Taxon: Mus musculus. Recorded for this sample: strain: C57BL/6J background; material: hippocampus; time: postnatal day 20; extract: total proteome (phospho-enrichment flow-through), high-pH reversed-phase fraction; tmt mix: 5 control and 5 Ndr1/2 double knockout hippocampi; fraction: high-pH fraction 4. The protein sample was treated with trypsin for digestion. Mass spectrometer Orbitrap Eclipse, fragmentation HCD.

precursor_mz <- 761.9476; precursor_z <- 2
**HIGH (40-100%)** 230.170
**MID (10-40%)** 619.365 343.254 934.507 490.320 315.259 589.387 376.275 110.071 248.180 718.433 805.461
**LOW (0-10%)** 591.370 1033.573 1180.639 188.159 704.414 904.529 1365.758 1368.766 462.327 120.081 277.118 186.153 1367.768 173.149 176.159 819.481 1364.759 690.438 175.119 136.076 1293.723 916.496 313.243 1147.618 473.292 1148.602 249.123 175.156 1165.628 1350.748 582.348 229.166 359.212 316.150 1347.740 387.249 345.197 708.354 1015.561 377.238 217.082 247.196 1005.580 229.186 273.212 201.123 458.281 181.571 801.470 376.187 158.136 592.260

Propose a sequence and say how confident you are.
(+229.16)-LFEVTDVNK(+229.16) (near certain, 99%)

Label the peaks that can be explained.
F immonium = 120.081 | internal VT = 201.123 | internal TD = 217.082 | tag ion = 230.170 | internal FE-CO = 249.123 | internal FE = 277.118 | a1 = 315.259 | internal VTD = 316.150 | b1 = 343.254 | internal FEV = 376.187 | y1 = 376.275 | a2 = 462.327 | y2-NH3 = 473.292 | b2 = 490.320 | y3 = 589.387 | a3 = 591.370 | b3 = 619.365 | a4 = 690.438 | y4 = 704.414 | b4 = 718.433 | b5-H2O = 801.470 | y5 = 805.461 | b5 = 819.481 | y6 = 904.529 | b6-H2O = 916.496 | b6 = 934.507 | a7 = 1005.580 | b7-H2O = 1015.561 | b7 = 1033.573 | b8 = 1147.618 | y8 = 1180.639